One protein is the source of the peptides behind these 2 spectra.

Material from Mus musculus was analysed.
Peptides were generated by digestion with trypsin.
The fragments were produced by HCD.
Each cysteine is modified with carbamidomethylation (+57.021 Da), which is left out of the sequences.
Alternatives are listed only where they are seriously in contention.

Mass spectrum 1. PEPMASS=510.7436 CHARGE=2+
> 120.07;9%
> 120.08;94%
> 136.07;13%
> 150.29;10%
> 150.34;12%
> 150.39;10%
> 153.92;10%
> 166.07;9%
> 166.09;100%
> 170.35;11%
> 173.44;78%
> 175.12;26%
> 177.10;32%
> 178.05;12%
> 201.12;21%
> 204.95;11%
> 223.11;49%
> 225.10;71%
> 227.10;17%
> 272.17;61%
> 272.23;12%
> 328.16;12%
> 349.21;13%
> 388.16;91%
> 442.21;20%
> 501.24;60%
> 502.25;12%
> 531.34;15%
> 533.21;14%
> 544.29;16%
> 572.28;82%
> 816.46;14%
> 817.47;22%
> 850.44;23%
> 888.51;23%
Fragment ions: 166.09 -> y1, 120.08 -> imm(F), 388.16 -> b3, 572.28 -> b5, 225.10 -> b2, 501.24 -> b4, 223.11 -> y2, 227.10 -> int. PE, 544.29 -> a5, 136.07 -> imm(Y)
Hits:
* SHYLAPEGF - very strong, 99%

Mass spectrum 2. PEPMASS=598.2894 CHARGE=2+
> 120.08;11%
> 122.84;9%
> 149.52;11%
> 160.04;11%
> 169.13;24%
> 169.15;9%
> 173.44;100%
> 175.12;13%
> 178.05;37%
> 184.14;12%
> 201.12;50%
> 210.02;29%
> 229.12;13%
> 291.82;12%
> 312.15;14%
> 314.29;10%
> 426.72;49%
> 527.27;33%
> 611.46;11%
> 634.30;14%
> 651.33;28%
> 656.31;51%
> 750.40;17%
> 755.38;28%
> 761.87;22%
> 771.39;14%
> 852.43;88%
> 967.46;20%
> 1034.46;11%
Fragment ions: 852.43 -> y7, 656.31 -> y5, 201.12 -> a2, 426.72 -> y7²⁺, 527.27 -> y4, 755.38 -> y6, 967.46 -> y8, 312.15 -> int. DPV, 175.12 -> y1, 229.12 -> b2
Hits:
* DLDPVEHQSR - very strong, 99%

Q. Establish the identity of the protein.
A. X-linked retinitis pigmentosa GTPase regulator-interacting protein 1 (Rpgrip1, Q9EPQ2).

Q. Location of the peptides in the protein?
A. SHYLAPEGF (891-899), DLDPVEHQSR (1225-1234).

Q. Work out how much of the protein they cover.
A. 19 of 1331 residues covered (1%).